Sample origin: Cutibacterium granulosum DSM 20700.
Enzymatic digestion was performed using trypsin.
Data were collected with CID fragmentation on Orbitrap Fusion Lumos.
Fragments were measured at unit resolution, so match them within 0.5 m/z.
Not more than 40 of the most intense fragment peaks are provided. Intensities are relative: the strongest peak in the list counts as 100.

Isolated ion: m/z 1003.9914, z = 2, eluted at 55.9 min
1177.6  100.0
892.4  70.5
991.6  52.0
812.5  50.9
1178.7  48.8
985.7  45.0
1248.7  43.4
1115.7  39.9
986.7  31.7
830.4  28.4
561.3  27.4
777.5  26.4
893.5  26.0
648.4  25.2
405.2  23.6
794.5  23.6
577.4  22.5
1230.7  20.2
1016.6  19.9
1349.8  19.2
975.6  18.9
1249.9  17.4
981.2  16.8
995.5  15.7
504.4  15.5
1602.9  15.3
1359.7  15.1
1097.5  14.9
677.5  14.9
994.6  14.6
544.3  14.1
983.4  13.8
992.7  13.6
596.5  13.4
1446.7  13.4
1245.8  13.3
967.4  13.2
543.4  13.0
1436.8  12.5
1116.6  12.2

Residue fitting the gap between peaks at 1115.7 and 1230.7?
Difference 115.0, in line with aspartate (D) (residue mass 115.0).

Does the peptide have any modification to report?
None.

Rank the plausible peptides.
AAIVSESTAWVDESGVETR (prob. 99%)

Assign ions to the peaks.
405.2 -> y3 | 504.4 -> y4 | 561.3 -> y5 | 648.4 -> y6 | 777.5 -> y7 | 892.4 -> y8 | 991.6 -> y9 | 1177.6 -> y10 | 1248.7 -> y11 | 1349.8 -> y12 | 1436.8 -> y13 | 830.4 -> b9 | 1016.6 -> b10 | 1115.7 -> b11 | 1230.7 -> b12 | 1359.7 -> b13 | 1446.7 -> b14 | 1602.9 -> b16 | 544.3 -> y5-NH3 | 812.5 -> b9-H2O | 1097.5 -> b11-H2O | 543.4 -> a6 or y5-H2O | 893.5 -> y8 13C | 992.7 -> y9 13C | 1116.6 -> b11 13C | 1178.7 -> y10 13C